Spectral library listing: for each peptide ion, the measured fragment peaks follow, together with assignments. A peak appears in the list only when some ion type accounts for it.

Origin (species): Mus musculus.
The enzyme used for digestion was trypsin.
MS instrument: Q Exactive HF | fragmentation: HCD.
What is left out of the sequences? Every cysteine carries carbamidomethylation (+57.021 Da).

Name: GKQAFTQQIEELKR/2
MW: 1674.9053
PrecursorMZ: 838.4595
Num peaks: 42
120.081 72 immonium F
168.113 70 b2-H2O
175.119 416 y1
186.123 366 b2
200.103 97 QA internal
257.160 51 KQ internal
296.170 168 b3-H2O
303.212 102 y2
314.181 319 b3
347.172 110 QAF internal
385.219 274 b4
416.297 126 y3
504.290 112 a5
532.285 164 b5
545.339 193 y4
615.323 54 b6-H2O
633.337 92 b6
674.383 306 y5
681.880 45 y11++
736.892 146 y12-H2O++
737.388 262 y12-NH3++
745.901 225 y12++
761.392 100 b7
787.468 294 y6
829.456 120 prec-H2O++
829.951 267 prec-NH3++
889.447 67 b8
897.511 49 y7-H2O
898.505 85 y7-NH3
915.526 368 y7
1002.543 73 b9
1043.581 410 y8
1127.599 62 y9-NH3
1131.570 53 b10
1144.631 999 y9
1260.616 59 b11
1274.681 52 y10-NH3
1291.699 813 y10
1345.719 79 y11-NH3
1362.732 812 y11
1473.773 81 y12-NH3
1501.792 52 b13
Match confidence: 99%